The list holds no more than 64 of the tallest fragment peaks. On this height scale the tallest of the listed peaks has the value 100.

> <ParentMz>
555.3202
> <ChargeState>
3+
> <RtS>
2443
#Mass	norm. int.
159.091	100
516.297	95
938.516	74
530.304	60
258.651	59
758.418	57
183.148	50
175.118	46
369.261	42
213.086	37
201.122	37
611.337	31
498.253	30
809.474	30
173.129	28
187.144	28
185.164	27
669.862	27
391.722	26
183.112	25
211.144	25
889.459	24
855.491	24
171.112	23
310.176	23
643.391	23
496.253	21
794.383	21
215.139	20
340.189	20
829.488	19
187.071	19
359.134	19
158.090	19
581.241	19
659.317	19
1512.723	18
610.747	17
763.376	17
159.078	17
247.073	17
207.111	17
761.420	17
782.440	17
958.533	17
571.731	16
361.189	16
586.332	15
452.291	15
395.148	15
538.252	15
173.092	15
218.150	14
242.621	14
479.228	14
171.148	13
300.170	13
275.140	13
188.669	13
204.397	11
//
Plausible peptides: {"RVIM(ox)PLEVVLTSYK": "99%"}
PTMs: oxidation on M4
Chemical formula: C76H130N18O21S
Calculated mass: 1662.9379 Da
Backbone bonds with an ion: 7 of 13
Neutral mass: 1662.939 Da
Order not fixed by the main ion series: R1-I3, P5-L6, T11-S12, Y13-K14
Peak annotations:
* 310.18 = y2 +YK
* 498.25 = y4 +TS
* 611.34 = y5 +L
* 809.47 = y7 +VV
* 938.52 = y8 +E
* 369.26 = b3 +RVI
* 516.30 = b4 +M(ox)
* 258.65 = b4++
* 855.49 = b7 +PLE

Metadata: Sample organism: Nicotiana benthamiana. Sample conditions: material: leaf. The digest was prepared with trypsin. The measurements used Q Exactive as the mass spectrometer and HCD for fragmentation.